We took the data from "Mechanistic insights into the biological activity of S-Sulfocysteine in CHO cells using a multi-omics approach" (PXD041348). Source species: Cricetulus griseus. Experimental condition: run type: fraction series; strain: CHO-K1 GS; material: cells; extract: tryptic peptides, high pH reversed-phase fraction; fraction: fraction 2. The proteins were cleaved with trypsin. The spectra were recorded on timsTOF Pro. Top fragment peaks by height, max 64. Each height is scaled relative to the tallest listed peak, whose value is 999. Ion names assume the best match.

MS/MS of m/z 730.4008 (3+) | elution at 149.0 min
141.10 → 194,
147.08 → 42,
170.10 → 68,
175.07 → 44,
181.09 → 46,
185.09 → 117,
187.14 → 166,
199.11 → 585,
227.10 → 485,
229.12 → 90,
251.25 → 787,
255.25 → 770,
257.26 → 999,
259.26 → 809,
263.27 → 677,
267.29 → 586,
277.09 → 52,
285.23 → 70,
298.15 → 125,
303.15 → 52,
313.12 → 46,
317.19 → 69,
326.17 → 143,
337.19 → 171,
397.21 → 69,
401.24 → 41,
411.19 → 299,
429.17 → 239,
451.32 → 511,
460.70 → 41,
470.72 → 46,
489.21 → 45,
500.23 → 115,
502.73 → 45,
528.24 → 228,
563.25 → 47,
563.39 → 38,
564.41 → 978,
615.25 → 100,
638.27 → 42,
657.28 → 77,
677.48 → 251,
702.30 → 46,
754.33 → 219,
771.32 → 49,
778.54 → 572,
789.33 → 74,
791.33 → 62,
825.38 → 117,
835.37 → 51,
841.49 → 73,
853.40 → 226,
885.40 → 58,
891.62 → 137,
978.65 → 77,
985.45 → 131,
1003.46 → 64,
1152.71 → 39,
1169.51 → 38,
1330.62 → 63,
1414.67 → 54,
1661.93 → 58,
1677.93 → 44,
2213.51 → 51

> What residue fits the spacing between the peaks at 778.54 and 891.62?
Measured gap 113.08 versus residue mass 113.08: a match to leucine or isoleucine (L/I).

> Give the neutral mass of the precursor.
In daltons, 2188.181, from (m/z − 1.00728) × 3.

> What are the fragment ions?
y2: 564.41
y4: 778.54
y1: 451.32
b4: 411.19
y3: 677.48
int. PEV: 326.17
y5: 891.62
b2: 185.09
y6: 978.65
int. APEV: 397.21
y13-H2O: 1661.93
y8: 1152.71

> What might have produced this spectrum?
1. [Acetyl]-AAPEVPESDVSSSITLLK[TMTpro] - confident, 99%